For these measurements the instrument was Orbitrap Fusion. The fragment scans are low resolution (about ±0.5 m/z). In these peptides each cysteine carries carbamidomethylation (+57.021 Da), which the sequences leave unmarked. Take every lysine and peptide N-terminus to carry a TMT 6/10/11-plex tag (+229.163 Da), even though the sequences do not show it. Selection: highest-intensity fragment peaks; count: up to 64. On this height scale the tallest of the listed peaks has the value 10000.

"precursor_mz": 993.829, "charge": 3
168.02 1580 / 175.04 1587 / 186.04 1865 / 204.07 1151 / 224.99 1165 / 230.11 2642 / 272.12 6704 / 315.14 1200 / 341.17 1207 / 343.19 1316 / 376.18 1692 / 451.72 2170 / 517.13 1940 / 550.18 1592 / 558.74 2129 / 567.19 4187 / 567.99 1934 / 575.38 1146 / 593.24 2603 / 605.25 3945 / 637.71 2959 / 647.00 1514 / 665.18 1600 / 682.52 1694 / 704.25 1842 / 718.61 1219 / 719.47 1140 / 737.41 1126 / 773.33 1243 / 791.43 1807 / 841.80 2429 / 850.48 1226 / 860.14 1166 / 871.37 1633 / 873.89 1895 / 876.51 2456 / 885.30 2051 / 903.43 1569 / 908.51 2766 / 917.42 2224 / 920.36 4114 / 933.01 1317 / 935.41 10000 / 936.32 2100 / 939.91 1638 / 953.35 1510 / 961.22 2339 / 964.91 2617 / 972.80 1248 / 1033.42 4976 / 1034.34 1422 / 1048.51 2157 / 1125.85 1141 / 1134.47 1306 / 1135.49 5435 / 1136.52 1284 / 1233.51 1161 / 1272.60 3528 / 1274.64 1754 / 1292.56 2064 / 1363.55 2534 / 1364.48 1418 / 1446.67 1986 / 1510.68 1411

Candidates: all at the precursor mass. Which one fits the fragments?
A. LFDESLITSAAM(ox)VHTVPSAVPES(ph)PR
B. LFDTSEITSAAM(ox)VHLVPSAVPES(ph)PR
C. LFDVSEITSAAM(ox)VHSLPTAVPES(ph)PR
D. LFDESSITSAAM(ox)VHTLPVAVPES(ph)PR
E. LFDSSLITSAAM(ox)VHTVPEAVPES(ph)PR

The answer is LFDVSEITSAAM(ox)VHSLPTAVPES(ph)PR, option C. The matched b and y ions number 6 for A, 8 for B, 19 for C, 8 for D and 8 for E.

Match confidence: almost certain, 99%
Peak assignments:
175.04,y1
272.12,y2
315.14,a1
341.17,y3-H3PO4
343.19,b1
517.13,y9++ or b7++
550.18,y4-H2O
567.19,y5-H3PO4
567.99,y5-H3PO4 M+1
605.25,b3
665.18,y5
704.25,b4
773.33,b5-H2O
791.43,b5
873.89,b14++
908.51,b15-H2O++
917.42,b15++
920.36,b6
935.41,y9-H3PO4
936.32,y8
961.22,precursor-H3PO4+++
964.91,b16-H2O++ or y18-H2O++
1033.42,y9 or b7
1048.51,y10-H3PO4
1134.47,b8
1135.49,y11-H3PO4
1136.52,y11-H3PO4 M+1
1233.51,y11
1272.60,y12-H3PO4
1274.64,b10-H2O
1292.56,b10
1363.55,b11
1364.48,b11 M+1
1510.68,b12